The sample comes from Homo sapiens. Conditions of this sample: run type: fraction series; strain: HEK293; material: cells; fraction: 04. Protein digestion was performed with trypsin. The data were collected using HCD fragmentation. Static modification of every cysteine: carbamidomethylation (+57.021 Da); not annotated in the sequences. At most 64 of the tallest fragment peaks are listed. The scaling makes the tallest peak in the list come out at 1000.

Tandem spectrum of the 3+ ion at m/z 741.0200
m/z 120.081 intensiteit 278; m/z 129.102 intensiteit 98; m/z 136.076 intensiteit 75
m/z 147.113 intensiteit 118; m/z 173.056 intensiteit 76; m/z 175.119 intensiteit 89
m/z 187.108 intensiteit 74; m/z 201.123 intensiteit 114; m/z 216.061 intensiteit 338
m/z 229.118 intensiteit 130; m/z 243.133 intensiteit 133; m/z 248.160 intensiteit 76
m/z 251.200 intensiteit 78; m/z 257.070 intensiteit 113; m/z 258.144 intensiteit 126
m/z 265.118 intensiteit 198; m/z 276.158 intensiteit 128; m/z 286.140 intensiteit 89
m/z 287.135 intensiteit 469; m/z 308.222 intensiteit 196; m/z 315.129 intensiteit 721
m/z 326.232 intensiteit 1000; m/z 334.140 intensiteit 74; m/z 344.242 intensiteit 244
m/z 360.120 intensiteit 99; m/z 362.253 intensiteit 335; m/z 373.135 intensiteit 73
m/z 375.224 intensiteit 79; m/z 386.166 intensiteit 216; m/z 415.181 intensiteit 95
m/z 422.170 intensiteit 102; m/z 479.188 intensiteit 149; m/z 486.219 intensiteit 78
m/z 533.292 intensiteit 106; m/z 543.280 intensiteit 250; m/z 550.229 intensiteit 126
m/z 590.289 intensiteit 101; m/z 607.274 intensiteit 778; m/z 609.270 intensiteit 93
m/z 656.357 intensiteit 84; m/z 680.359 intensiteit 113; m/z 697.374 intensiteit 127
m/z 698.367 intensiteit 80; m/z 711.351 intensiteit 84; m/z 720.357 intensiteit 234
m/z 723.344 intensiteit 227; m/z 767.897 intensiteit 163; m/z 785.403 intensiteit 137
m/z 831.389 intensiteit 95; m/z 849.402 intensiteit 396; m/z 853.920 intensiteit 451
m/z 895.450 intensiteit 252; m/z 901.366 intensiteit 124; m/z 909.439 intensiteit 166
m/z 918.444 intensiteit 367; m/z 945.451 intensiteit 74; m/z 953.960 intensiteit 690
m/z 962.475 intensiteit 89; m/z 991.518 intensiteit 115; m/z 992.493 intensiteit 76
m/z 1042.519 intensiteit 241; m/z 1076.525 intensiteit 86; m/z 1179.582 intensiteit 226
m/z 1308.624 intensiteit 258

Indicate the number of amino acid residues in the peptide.
Length: 20 residues.

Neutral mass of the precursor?
(m/z − 1.00728) × 3 = 2220.038 Da.

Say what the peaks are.
147.113 is y1, 276.158 is y2, 375.224 is y3, 533.292 is y5, 680.359 is y6, 895.450 is y8, 1042.519 is y9, 1179.582 is y10, 590.289 is y10^2, 1308.624 is y11, 711.351 is y12^2, 767.897 is y13^2, 853.920 is y15^2, 918.444 is y16^2, 953.960 is y17^2, 216.061 is b2, 315.129 is b3, 386.166 is b4, 129.102 is y1-H2O, 258.144 is y2-H2O, 909.439 is y16-H2O^2, 945.451 is y17-NH3^2, 287.135 is a3, 173.056 is internal-GD, 201.123 is internal-TV, 229.118 is internal-DL, 243.133 is internal-IE, 286.140 is internal-DVA, 373.135 is internal-AEGD, 415.181 is internal-DVAE, 120.081 is imm. F

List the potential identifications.
1) [Carbamyl]-GDVAEGDLIEHFSQFGTVEK | 99%

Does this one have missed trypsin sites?
No site was missed.

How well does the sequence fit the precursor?
The m/z should be 741.0184 in theory, so the error is +2.1 ppm.